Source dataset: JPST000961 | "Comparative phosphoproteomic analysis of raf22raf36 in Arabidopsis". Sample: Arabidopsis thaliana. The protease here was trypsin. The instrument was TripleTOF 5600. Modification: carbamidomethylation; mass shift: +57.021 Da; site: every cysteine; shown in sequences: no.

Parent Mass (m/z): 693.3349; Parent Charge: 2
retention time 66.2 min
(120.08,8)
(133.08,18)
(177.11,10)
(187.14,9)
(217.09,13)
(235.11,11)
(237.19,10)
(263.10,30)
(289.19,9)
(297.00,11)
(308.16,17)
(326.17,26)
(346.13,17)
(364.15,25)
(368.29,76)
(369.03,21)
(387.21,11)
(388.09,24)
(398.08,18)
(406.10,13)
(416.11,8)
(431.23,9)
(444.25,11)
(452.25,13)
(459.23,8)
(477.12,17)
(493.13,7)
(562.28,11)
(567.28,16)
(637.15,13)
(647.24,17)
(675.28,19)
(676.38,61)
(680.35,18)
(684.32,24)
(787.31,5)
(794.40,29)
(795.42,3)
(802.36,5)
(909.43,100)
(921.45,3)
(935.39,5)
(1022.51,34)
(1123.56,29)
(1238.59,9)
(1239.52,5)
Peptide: FDTIDNLDYAAK (confidence 99%)
Mods: none
Error: +3.0 ppm
Bonds covered: 9 of 11
Specificity: one end was not made by the enzyme
Residues whose order the peaks leave open: A10-K12
Peak labels:
(120.08,8) immonium F
(133.08,18) ?
(177.11,10) ?
(187.14,9) ?
(217.09,13) ?
(235.11,11) a2
(237.19,10) ?
(263.10,30) b2
(289.19,9) y3
(297.00,11) ?
(308.16,17) ?
(326.17,26) ?
(346.13,17) ?
(364.15,25) b3
(368.29,76) ?
(369.03,21) ?
(387.21,11) ?
(388.09,24) ?
(398.08,18) ?
(406.10,13) ?
(416.11,8) ?
(431.23,9) ?
(444.25,11) ?
(452.25,13) y4
(459.23,8) b4-H2O
(477.12,17) ?
(493.13,7) ?
(562.28,11) y10(2+)
(567.28,16) y5
(637.15,13) ?
(647.24,17) ?
(675.28,19) ?
(676.38,61) ?
(680.35,18) y6
(684.32,24) p-H2O(2+)
(787.31,5) ?
(794.40,29) y7
(795.42,3) ?
(802.36,5) b7-NH3
(909.43,100) y8
(921.45,3) ?
(935.39,5) ?
(1022.51,34) y9
(1123.56,29) y10
(1238.59,9) y11
(1239.52,5) ?